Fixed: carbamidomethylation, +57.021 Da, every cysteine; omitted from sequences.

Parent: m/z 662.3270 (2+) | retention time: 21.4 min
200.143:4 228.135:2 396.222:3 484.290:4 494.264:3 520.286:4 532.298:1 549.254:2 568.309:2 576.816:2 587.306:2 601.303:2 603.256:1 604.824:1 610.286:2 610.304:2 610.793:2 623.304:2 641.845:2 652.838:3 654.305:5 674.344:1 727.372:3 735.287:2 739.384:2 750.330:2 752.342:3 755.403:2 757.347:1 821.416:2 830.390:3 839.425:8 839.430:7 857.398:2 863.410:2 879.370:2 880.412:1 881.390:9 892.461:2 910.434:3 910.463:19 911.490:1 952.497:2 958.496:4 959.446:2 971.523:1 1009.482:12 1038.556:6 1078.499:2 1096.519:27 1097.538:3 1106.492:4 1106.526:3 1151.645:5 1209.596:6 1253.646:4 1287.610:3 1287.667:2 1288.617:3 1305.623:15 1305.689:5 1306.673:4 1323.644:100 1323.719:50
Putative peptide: NLSKEEEFEAK, confident
Precursor error: +3.0 ppm
Intensity explained: 46%
Cleavages seen: 8 of 10
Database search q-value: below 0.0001
From protein: Protein translocase subunit SecA (secA, A0A3M7TCD5)
Location: 465-475
Taxon: Chryseobacterium nematophagum
Neutral mass: 1322.639 Da
Fragment matches: 200.143 a2, 228.135 b2, 494.264 y4, 623.304 y5, 752.342 y6, 830.390 b7, 881.390 y7, 959.446 b8-18, 1009.482 y8, 1078.499 y9-18, 1096.519 y9, 1106.492 b9, 1209.596 y10, 1323.644 p

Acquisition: The sample was obtained from Chryseobacterium nematophagum. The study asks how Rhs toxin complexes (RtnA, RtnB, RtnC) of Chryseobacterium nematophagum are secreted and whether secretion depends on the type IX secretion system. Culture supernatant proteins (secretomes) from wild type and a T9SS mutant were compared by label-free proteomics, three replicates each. Experimental condition: material: culture supernatant (secreted proteins); genotype: wild type; time: overnight culture; extract: TCA precipitation. Peptides were generated by digestion with trypsin. Measured on timsTOF HT.